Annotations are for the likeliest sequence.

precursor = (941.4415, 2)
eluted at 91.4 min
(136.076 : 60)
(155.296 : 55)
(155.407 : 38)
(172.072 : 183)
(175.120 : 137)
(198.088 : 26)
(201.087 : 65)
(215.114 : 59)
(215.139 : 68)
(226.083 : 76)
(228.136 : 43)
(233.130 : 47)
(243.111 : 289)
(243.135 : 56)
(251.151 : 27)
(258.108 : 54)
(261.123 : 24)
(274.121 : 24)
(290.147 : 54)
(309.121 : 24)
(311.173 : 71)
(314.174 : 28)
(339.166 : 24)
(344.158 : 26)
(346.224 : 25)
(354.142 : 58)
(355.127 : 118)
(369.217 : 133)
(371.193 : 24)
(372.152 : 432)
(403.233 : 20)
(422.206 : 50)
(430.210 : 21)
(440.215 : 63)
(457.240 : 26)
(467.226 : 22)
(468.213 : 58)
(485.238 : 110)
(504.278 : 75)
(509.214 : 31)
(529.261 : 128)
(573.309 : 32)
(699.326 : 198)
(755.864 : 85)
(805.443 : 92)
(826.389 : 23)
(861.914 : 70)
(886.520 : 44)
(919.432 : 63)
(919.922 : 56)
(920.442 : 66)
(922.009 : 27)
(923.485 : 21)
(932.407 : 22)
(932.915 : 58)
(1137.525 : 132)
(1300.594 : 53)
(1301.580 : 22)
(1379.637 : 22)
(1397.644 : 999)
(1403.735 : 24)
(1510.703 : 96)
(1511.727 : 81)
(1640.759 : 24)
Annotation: Imm-Y (136.076) | b2+ (172.072) | y1+ (175.120) | int. AE (201.087) | a3+ (215.114) | int. TL (215.139) | b3-NH3+ (226.083) | int. PY-CO (233.130) | b3+ (243.111) | int. EL (243.135) | int. GAE (258.108) | int. PY (261.123) | y2+ (290.147) | int. AEL (314.174) | a4+ (344.158) | b4-H2O+ (354.142) | b4-NH3+ (355.127) | int. GAEL (371.193) | b4+ (372.152) | y3+ (403.233) | a5+ (457.240) | b5-H2O+ (467.226) | b5-NH3+ (468.213) | b5+ (485.238) | y4+ (504.278) | y12++ (699.326) | y13++ (755.864) | y7+ (805.443) | prec-NH3++ (932.915) | y10+ (1137.525) | y11+ (1300.594) | y12-H2O+ (1379.637) | y12+ (1397.644)
Best candidate: NGAELPYGC(cam)DSTLTIDR (99%)
Mods: carbamidomethylation on C9; Observed mass: 1880.868 Da

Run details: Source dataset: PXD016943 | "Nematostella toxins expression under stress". The sample was sourced from Nematostella vectensis. Sample details: material: whole polyps (3 females pooled); strain: North Carolina population; treatment: control (20 °C, normal conditions). Proteins were digested with trypsin. The mass spectrometer used was Q Exactive, with HCD as the fragmentation method.